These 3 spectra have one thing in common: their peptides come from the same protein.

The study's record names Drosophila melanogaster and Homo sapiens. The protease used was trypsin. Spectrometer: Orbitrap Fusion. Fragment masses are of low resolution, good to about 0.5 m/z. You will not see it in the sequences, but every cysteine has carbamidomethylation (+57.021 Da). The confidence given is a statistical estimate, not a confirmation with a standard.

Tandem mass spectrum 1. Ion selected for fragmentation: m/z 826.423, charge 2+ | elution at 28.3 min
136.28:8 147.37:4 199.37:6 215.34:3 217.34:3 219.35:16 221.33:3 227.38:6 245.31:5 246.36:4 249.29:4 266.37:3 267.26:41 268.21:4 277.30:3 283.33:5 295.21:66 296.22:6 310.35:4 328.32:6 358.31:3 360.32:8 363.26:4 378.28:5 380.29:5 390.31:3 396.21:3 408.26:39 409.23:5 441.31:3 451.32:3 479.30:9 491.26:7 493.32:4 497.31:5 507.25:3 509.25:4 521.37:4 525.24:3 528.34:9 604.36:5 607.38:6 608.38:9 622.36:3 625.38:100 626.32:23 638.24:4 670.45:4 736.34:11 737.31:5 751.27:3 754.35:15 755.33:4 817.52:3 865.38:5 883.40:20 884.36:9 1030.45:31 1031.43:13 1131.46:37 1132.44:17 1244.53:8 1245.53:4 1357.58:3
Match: YMLLTFEEPPANVK (confidence 0.99)
Labelled peaks: a2 at 267.26 | b2 at 295.21 | y3 at 360.32 | a3 at 380.29 | b3-18 at 390.31 | b3 at 408.26 | b3 isotope at 409.23 | a4 at 493.32 | b4 at 521.37 | y5 at 528.34 | b5-18 at 604.36 | y6-18 at 607.38 | y6-17 at 608.38 | b5 at 622.36 | y6 at 625.38 | y6 isotope at 626.32 | b6-18 at 751.27 | y7 at 754.35 | y7 isotope at 755.33 | precursor-18^2+ at 817.52 | y8-18 at 865.38 | y8 at 883.40 | y8 isotope at 884.36 | y9 at 1030.45 | y9 isotope at 1031.43 | y10 at 1131.46 | y10 isotope at 1132.44 | y11 at 1244.53 | y11 isotope at 1245.53 | y12 at 1357.58

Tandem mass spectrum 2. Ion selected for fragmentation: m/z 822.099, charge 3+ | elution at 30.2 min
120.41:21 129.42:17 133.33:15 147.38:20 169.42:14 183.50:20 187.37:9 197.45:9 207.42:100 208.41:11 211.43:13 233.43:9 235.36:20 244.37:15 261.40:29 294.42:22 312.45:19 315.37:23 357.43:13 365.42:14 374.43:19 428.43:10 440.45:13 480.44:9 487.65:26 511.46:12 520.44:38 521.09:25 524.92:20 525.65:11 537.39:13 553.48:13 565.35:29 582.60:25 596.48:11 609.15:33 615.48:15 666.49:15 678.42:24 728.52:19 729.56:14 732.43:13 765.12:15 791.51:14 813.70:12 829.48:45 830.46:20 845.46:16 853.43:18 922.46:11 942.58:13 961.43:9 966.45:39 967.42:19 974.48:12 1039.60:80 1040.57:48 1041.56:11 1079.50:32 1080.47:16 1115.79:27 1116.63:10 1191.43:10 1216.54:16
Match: SFPVDKYEIEGCPLTLQILNK (confidence 0.99)
Labelled peaks: y1 at 147.38 | b2 at 235.36 | y4^2+ or y2-17 at 244.37 | y2 at 261.40 | y3 at 374.43 | y9^2+ at 520.44 | y5 at 615.48 | y6 at 728.52 | y7 at 829.48 | y7 isotope at 830.46 | y8 at 942.58 | b8 at 966.45 | b8 isotope at 967.42 | y9 at 1039.60 | y9 isotope at 1040.57 | b9 at 1079.50 | b9 isotope at 1080.47 | y19^2+ at 1115.79

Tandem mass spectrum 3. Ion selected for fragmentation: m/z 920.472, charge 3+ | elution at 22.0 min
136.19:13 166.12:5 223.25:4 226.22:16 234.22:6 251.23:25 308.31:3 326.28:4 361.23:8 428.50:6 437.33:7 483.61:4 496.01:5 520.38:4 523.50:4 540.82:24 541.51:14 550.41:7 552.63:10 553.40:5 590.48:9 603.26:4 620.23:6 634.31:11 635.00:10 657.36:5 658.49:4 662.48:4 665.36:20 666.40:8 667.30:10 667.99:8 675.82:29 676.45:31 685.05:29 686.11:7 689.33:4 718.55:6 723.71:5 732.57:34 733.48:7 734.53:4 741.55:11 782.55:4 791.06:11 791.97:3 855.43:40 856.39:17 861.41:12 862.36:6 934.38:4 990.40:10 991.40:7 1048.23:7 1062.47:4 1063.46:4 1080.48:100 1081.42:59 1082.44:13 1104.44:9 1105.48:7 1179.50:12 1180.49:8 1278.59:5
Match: LHGEIDPVENYTIVVPQPTHQSSAK (confidence 0.99)
Labelled peaks: imm. Y at 136.19 | b2 at 251.23 | y10^2+ at 540.82 | b10^2+ or y15^3+ at 552.63 | y11^2+ at 590.48 | b11^2+ at 634.31 | y6 at 657.36 | b6 at 665.36 | b6 isotope at 666.40 | b12-18^2+ at 675.82 | b12^2+ at 685.05 | b13-18^2+ at 732.57 | b13^2+ at 741.55 | b14^2+ at 791.06 | y8 at 855.43 | y8 isotope at 856.39 | b8 at 861.41 | b8 isotope at 862.36 | b9 at 990.40 | b9 isotope at 991.40 | y19^2+ at 1048.23 | y10-18 at 1062.47 | y10 at 1080.48 | y10 isotope at 1081.42 | b10 at 1104.44 | y11 at 1179.50 | y11 isotope at 1180.49 | y12 at 1278.59

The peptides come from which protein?
Integrator complex subunit 6 (IntS6, Q9W485, Drosophila melanogaster).

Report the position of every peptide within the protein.
YMLLTFEEPPANVK (53-66), SFPVDKYEIEGCPLTLQILNK (340-360), LHGEIDPVENYTIVVPQPTHQSSAK (538-562).

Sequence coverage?
60/1284 residues (5%).